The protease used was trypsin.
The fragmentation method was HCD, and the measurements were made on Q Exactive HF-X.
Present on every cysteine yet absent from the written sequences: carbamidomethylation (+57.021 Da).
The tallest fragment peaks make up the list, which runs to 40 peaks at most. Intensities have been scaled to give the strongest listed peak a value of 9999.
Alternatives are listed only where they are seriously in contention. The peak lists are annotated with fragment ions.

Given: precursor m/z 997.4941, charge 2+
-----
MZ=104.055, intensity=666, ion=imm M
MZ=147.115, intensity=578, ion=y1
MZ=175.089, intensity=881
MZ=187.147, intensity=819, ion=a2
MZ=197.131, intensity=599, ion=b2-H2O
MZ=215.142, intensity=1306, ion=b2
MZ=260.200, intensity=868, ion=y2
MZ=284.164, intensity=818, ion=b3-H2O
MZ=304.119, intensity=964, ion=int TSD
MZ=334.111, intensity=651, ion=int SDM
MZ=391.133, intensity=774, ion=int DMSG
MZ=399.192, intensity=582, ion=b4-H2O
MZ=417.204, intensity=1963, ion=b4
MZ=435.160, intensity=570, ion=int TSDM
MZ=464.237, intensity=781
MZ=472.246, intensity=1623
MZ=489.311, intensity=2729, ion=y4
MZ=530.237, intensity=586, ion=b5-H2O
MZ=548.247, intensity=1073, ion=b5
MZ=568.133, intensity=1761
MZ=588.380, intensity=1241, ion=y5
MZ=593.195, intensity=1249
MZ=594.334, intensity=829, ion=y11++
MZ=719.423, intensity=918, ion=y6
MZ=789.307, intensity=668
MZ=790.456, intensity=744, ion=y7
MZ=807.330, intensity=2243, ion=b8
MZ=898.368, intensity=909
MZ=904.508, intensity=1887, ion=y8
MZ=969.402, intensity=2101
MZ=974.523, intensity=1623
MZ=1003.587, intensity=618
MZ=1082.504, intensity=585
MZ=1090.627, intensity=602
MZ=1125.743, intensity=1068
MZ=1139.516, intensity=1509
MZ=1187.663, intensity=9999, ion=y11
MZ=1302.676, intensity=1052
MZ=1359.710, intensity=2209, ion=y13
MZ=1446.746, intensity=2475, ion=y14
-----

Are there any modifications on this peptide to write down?
No reportable modification.

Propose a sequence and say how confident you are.
LTSDMSGDPSVNAMVTQLK [99%]

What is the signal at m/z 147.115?
What appears at m/z 147.115 is y1, namely the last residue (K), charge 1+.

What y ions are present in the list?
y1, y2, y4, y5, y6, y7, y8, y11, y13 and y14.